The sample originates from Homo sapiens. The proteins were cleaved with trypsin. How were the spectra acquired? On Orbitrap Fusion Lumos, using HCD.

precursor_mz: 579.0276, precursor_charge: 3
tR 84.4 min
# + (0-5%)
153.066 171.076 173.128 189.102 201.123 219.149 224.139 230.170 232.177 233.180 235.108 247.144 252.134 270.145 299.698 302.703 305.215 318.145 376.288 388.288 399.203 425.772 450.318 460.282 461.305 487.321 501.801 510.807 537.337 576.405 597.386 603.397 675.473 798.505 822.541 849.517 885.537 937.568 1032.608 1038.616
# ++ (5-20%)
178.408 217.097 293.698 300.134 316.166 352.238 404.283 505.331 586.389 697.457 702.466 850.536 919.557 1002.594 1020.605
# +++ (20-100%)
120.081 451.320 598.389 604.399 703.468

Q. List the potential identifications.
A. (tmtpro)-VTVVFSTVFK(tmtpro) 0.99

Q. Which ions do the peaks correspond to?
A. 451.320 y1 | 598.389 y2 | 299.698 y2++ | 697.457 y3 | 798.505 y4 | 885.537 y5 | 1032.608 y6 | 404.283 b1 | 505.331 b2 | 604.399 b3 | 703.468 b4 | 850.536 b5 | 937.568 b6 | 1038.616 b7 | 487.321 b2-H2O | 586.389 b3-H2O | 919.557 b6-H2O | 1020.605 b7-H2O | 376.288 a1 | 576.405 a3 | 675.473 a4 | 822.541 a5 | 173.128 internal TV-CO | 201.123 internal TV | 217.097 internal FS-H2O | 219.149 internal VF-CO | 235.108 internal FS | 247.144 internal VF | 120.081 imm(F) | 305.215 whole tag

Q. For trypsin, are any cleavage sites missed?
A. No site was missed.

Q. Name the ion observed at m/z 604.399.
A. m/z 604.399 is identified as b3, representing the first 3 residues (VTV), charge 1+.